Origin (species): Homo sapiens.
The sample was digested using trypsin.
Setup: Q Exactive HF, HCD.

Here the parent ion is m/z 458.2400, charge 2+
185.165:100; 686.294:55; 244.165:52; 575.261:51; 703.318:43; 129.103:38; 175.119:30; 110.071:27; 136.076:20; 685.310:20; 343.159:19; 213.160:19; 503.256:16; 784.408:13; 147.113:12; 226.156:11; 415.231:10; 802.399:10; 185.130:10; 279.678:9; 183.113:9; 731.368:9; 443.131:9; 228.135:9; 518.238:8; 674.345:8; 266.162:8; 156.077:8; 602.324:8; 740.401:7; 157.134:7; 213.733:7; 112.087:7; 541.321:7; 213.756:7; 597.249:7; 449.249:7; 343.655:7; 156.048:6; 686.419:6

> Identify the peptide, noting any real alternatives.
VIQGCGNPK (confidence 0.99)

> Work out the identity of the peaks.
147.11 [y1], 244.17 [y2], 415.23 [y4], 518.24 [y5], 575.26 [y6], 703.32 [y7], 213.16 [b2], 129.10 [y1-H2O], 226.16 [y2-H2O], 686.29 [y7-NH3], 185.17 [a2]

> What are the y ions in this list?
y1, y2, y4, y5, y6 and y7.

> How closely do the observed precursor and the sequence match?
The calculated m/z equals 458.2395; accordingly, the error equals +1.2 ppm.